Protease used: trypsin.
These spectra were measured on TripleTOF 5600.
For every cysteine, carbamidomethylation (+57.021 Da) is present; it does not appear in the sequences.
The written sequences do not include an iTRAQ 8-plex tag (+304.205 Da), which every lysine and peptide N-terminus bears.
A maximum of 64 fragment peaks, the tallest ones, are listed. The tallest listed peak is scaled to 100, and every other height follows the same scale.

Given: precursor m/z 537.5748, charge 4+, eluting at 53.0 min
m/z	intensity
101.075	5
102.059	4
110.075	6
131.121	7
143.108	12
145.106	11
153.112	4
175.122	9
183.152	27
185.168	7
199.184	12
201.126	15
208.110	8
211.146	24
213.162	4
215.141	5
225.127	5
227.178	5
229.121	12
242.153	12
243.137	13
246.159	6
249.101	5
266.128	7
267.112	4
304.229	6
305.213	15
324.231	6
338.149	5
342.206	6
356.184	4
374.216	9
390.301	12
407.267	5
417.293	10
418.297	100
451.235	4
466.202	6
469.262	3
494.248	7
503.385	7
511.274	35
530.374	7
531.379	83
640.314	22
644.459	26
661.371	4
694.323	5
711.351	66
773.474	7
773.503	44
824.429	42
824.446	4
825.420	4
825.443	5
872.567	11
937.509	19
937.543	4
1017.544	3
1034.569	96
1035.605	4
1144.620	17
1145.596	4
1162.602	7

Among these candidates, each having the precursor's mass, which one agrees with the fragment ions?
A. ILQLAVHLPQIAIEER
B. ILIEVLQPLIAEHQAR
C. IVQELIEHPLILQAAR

Choose B, ILIEVLQPLIAEHQAR.

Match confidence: 99%
Peaks accounted for: 418.297 b1, 1034.569 y9, 531.379 b2, 711.351 y6, 773.503 b4, 824.429 y7, 511.274 y4, 644.459 b3, 640.314 y5, 937.509 y8, 1144.620 y10-H2O, 305.213 cleaved tag, 390.301 a1, 872.567 b5, 175.122 y1, 374.216 y3, 503.385 a2, 494.248 y4-NH3, 466.202 AEHQ internal, 246.159 y2, 694.323 y6-NH3, 356.184 y6²⁺, 1145.596 y10-NH3, 469.262 y8²⁺, 1017.544 y9-NH3